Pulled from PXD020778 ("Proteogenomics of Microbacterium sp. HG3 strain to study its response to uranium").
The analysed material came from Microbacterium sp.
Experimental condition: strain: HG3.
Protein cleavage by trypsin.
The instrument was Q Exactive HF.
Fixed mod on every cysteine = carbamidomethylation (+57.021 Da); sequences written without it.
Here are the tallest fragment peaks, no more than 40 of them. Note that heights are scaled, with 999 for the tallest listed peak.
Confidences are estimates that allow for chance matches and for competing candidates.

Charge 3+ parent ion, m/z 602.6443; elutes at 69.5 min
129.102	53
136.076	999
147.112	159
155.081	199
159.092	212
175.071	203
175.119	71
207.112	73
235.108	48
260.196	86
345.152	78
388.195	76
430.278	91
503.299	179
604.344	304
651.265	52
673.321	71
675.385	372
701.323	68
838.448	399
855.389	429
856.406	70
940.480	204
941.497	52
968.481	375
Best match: DSNERVPGIYATGWIK
Estimated probability: 0.99
Calculated monoisotopic mass: 1804.9108 Da; Precursor mass error: +0.2 ppm; Matched intensity: 89%; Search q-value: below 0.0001; Residues whose order the peaks leave open: D1-V6, P7-G8, G13-W14
Ions assigned:
y_1-H2O	129.102
imm. Y	136.076
y_1	147.112
PG internal	155.081
imm. W	159.092
a_2	175.071
YA-CO internal	207.112
YA internal	235.108
y_2	260.196
y_4	503.299
y_5	604.344
y_6	675.385
b_6	701.323
y_7	838.448
b_8	855.389
a_9	940.480
b_9	968.481